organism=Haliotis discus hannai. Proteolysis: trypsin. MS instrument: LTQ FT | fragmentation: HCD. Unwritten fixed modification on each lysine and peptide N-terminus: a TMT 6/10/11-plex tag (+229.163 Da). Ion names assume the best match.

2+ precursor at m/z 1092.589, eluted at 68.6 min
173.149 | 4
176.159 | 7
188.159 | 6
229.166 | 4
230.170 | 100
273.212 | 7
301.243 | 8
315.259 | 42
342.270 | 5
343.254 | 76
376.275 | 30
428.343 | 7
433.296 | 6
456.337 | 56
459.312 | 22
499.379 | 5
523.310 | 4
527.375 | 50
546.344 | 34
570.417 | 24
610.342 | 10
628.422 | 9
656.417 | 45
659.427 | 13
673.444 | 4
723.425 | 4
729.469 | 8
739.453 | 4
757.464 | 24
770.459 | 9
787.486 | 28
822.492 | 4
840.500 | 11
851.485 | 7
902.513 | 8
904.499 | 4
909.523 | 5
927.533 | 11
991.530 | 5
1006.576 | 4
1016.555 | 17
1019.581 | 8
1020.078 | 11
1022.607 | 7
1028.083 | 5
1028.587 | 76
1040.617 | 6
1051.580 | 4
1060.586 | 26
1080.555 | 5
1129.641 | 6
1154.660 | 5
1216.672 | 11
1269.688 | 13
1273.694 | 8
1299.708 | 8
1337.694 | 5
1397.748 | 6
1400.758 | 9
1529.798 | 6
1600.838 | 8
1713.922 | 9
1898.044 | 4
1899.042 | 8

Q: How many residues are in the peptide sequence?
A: The peptide is 15 residues long.

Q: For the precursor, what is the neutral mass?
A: The expression (m/z − 1.00728) × 2 evaluates to 2183.163 Da.

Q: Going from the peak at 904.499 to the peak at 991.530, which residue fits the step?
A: The spacing of 87.031 matches serine (S), whose residue mass is 87.032.

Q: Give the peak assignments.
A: 230.170 [whole tag]; 315.259 [a1]; 343.254 [b1]; 376.275 [y1]; 428.343 [a2]; 456.337 [b2]; 459.312 [y2-CH4SO]; 499.379 [a3]; 523.310 [y2]; 527.375 [b3]; 546.344 [y3-CH4SO]; 610.342 [y3]; 628.422 [a4]; 656.417 [b4]; 659.427 [y4-CH4SO]; 723.425 [y4]; 729.469 [a5]; 739.453 [b5-H2O]; 757.464 [b5]; 787.486 [y5-CH4SO]; 840.500 [b6-CH4SO]; 851.485 [y5]; 902.513 [y6-CH4SO]; 904.499 [b6]; 927.533 [b7-CH4SO]; 991.530 [b7]; 1016.555 [y7-CH4SO]; 1040.617 [b8-CH4SO]; 1060.586 [precursor-CH4SO++]; 1080.555 [y7]; 1129.641 [y8-CH4SO]; 1154.660 [b9-CH4SO]; 1216.672 [y9-CH4SO]; 1269.688 [b10-CH4SO]; 1397.748 [b11-CH4SO]

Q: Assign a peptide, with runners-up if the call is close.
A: ILAETM[+15.9949]SINDQLSM[+15.9949]K (99%)

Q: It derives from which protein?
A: Paramyosin (A0A286QYA2), residues 783 to 797.

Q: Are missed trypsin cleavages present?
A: No missed sites.

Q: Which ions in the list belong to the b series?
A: b1, b2, b3, b4, b5, b6 and b7.